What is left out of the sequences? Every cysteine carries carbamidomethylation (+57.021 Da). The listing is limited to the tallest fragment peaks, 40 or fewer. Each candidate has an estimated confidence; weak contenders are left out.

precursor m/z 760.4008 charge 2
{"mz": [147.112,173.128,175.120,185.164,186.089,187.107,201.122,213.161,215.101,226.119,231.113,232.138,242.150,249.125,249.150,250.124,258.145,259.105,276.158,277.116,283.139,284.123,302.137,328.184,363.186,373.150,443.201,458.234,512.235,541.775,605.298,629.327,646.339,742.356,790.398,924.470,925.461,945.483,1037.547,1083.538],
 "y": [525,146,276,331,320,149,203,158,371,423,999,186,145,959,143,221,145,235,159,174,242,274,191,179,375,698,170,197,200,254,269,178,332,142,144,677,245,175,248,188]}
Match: SLGPQLYGVFPEGR (prob. 0.99)
Mods: none | Molecular formula: C70H106N18O20 | Calculated monoisotopic mass: 1518.7831 Da | Share of listed intensity explained: 25% | Protein match: Choline/ethanolamine kinase (CHKB, Q9Y259) | Location: 130-143 | Species: Homo sapiens | Stretches of unproven order: S1-L2, P4-Q5, Y7-V9, P11-E12
Ions assigned:
ion	m/z
y8+	924.47
y1+	175.12
internal PEG	284.12
y5+	605.30
y9+	1037.55
internal GPQ	283.14
b2+	201.12
y4+	458.23
y2+	232.14
a2+	173.13
b3+	258.15

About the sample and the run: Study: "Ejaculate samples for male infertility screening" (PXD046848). The analysed material came from Homo sapiens. Protease: trypsin. Acquisition instrument: Q Exactive HF.